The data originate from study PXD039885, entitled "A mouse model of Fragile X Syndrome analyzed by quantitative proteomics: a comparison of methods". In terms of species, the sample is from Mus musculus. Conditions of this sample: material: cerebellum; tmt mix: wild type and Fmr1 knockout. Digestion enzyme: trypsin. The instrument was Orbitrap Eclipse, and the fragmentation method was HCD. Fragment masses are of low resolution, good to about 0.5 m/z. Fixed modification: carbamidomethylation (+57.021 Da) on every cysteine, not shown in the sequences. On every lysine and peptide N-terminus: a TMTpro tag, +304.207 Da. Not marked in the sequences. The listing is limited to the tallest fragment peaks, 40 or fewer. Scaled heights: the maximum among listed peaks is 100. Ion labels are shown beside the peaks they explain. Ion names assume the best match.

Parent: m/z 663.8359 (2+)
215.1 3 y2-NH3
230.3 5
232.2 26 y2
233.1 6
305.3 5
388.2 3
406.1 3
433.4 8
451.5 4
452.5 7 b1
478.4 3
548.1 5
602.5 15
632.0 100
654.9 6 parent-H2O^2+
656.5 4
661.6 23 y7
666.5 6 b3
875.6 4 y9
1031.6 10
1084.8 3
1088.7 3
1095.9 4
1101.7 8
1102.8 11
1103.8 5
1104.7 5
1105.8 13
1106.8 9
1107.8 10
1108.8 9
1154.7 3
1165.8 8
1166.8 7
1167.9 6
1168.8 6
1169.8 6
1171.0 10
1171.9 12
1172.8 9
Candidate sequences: {"M(+15.99)VDLGSGDGR": 0.99}
PTMs: oxidation on M1; Monoisotopic mass: 1325.6570 Da; Mass error: +0.2 ppm; Intensity explained: 19%; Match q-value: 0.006; Organism: Mus musculus; Measured neutral mass: 1325.657 Da